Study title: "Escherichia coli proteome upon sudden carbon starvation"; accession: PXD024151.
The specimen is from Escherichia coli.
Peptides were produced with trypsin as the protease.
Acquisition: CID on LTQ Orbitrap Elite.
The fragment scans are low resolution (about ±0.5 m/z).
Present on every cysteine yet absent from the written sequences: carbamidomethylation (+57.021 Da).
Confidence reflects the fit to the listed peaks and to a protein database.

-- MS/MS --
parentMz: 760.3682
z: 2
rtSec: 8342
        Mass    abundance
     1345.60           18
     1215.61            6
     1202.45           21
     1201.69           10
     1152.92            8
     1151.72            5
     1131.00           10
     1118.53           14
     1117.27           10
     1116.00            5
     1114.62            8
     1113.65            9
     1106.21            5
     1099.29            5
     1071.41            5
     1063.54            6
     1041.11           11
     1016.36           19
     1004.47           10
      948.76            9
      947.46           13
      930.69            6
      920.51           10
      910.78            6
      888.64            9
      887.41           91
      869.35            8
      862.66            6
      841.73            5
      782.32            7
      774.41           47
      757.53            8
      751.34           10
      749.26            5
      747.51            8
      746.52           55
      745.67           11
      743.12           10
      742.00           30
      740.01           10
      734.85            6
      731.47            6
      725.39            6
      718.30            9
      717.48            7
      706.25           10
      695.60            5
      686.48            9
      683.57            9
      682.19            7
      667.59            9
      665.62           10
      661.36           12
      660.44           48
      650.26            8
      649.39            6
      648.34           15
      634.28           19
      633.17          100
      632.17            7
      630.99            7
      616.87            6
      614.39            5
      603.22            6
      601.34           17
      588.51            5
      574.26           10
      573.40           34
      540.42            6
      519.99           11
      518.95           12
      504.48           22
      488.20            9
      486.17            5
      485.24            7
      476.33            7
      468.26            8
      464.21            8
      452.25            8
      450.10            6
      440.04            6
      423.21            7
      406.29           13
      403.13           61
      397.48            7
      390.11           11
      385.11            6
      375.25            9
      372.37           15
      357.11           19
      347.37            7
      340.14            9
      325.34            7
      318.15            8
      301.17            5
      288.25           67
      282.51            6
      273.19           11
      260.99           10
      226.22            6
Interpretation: (-17.03)-QFMNELNSGLDLR
Estimated confidence: 0.99
Precursor error: +5.4 ppm; Matched intensity: 49%; Backbone bonds with an ion: 10 of 12; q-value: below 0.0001
What each peak is: b5 = 633.17 | y8 = 887.41 | y2 = 288.25 | y3 = 403.13 | b6 = 746.52 | y6 = 660.44 | y7 = 774.41 | y5 = 573.40 | y9 = 1016.36 | b5 isotope = 634.28 | b12 = 1345.60 | b8 = 947.46 | y6 isotope = 661.36 | b3 = 390.11 | p-H2O++ = 751.34 | y5 isotope = 574.26 | b9 = 1004.47 | y10-NH3 = 1113.65 | b6 isotope = 747.51 | y7-NH3 = 757.53 | a4 = 476.33 | b11-NH3 = 1215.61